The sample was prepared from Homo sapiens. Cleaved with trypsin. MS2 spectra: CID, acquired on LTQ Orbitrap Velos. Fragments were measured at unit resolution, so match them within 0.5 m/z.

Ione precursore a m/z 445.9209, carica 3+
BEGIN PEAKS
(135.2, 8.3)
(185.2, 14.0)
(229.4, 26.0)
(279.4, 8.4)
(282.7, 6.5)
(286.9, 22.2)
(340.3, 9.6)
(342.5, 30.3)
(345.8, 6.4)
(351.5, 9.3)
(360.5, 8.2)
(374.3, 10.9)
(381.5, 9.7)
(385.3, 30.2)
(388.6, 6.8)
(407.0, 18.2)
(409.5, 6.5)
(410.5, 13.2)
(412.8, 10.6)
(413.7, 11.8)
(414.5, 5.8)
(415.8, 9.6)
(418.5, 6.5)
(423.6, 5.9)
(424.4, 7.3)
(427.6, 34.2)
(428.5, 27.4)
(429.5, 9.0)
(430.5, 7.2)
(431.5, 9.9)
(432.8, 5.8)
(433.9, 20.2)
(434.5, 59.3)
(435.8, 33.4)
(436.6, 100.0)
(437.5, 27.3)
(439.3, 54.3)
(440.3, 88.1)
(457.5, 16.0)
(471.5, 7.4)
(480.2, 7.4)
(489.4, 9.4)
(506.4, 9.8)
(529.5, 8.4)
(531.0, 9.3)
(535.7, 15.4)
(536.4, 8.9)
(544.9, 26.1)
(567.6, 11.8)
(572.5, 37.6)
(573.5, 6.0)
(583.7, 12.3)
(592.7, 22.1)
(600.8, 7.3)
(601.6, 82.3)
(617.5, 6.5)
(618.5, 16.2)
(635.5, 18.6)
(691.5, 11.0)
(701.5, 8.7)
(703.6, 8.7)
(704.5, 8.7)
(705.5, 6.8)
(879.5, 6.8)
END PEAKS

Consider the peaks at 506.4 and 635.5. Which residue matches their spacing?
The gap equals 129.1 and corresponds to glutamate (E), which has a residue mass of 129.0.

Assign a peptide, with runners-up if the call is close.
K[+6.0201]LEEEEDGK[+6.0201]LK[+6.0201]
How sure: confident, 99%

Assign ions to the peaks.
[(457.5, "y4"), (572.5, "y5"), (286.9, "y5^2"), (701.5, "y6"), (351.5, "y6^2"), (415.8, "y7^2"), (544.9, "y9^2"), (601.6, "y10^2"), (506.4, "b4"), (635.5, "b5"), (879.5, "b7"), (135.2, "y1-H2O"), (439.3, "y4-H2O"), (342.5, "y6-H2O^2"), (471.5, "y8-H2O^2"), (489.4, "b4-NH3"), (617.5, "b5-H2O"), (431.5, "b7-H2O^2"), (535.7, "b9^2 or y9-H2O^2"), (592.7, "b10^2 or y10-H2O^2"), (573.5, "y5+i")]

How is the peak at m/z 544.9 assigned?
At m/z 544.9 the ion is y9^2, which denotes the last 9 residues (EEEEDGKLK), charge 2+.

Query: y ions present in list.
y4, y5, y6, y7, y9 and y10.

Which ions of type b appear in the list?
b4, b5 and b7.

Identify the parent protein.
DNA topoisomerase 1 (TOP1, P11387), residues 164 to 174.